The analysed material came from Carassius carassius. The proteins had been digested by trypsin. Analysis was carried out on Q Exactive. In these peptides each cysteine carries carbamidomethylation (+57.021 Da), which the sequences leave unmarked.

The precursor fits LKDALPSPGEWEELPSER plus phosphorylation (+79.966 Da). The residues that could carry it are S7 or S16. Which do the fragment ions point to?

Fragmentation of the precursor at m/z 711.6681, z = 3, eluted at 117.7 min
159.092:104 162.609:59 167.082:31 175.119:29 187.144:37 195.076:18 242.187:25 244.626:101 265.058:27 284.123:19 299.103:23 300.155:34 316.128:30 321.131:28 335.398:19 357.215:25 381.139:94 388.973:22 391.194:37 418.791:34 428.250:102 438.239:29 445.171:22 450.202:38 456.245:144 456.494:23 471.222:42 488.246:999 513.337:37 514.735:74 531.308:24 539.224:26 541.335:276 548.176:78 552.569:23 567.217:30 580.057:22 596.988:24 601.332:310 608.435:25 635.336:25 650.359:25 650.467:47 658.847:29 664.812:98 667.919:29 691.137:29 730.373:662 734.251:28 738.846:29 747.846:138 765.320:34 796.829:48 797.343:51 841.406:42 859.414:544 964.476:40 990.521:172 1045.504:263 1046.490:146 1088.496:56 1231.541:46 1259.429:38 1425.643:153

Agreement with y4 at 488.246, y6 at 730.373 and y7 at 859.414 is found for S7 but not for S16. S7 is the site: LKDALPS[Phospho]PGEWEELPSER.

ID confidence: very high, 99%
Fragment ions:
m/z 175.119: y1 +R
m/z 391.194: y3 +SE
m/z 488.246: y4 +P
m/z 244.626: y4^2
m/z 601.332: y5 +L
m/z 730.373: y6 +E
m/z 859.414: y7 +E
m/z 1045.504: y8 +W
m/z 1231.541: y10 +GE
m/z 664.812: y11^2 +P
m/z 796.829: y13^2 +PS[Phospho]
m/z 242.187: b2 +LK
m/z 357.215: b3 +D
m/z 428.250: b4 +A
m/z 541.335: b5 +L
m/z 1088.496: b10
m/z 471.222: y4-NH3
m/z 841.406: y7-H2O
m/z 514.735: y8-NH3^2
m/z 747.846: y13-H3PO4^2
m/z 990.521: b10-H3PO4
m/z 513.337: a5
m/z 265.058: internal-PS[Phospho]
m/z 284.123: internal-PGE
m/z 300.155: internal-DAL
m/z 316.128: internal-EW
m/z 445.171: internal-EWE
m/z 548.176: internal-PS[Phospho]PGE
m/z 734.251: internal-PS[Phospho]PGEW
m/z 159.092: imm W